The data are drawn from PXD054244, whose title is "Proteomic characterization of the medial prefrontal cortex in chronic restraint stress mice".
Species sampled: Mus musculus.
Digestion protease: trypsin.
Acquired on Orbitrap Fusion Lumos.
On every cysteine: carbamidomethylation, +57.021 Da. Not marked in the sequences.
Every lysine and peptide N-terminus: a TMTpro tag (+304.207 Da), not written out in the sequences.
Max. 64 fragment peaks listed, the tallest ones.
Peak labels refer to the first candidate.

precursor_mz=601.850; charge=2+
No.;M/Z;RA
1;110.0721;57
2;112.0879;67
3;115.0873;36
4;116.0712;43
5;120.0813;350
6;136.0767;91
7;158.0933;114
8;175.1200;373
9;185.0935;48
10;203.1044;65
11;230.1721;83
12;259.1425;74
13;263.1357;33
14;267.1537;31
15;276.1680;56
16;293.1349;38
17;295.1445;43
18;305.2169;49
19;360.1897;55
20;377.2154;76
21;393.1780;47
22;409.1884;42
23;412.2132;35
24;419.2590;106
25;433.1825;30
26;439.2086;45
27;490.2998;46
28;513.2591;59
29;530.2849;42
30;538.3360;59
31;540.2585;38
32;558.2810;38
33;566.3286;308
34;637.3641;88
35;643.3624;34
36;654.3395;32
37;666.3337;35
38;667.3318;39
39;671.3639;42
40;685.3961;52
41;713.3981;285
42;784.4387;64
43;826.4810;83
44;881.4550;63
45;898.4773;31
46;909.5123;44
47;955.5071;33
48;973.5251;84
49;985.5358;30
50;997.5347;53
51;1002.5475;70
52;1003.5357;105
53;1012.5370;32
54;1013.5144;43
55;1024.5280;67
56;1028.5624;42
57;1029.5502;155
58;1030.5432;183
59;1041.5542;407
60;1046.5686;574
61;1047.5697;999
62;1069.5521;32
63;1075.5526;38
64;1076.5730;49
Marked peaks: 175.12 y1 +R; 276.17 y2 +T; 377.22 y3 +T; 490.30 y4 +L; 637.36 y5 +F; 784.44 y6 +F; 419.26 b1 +N; 566.33 b2 +F; 713.40 b3 +F; 826.48 b4 +L; 158.09 y1-NH3; 259.14 y2-NH3; 360.19 y3-NH3; 909.51 b5-H2O; 538.34 a2; 685.40 a3; 112.09 Imm-R-NH3; 120.08 Imm-F; 305.22 intact tag
Putative peptide: NFFLTTR
Estimated probability: 99%
Explained intensity: 36%
Bonds covered: 6 of 6
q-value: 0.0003
Measured neutral mass: 1201.685 Da
Residues the ladder does not order: none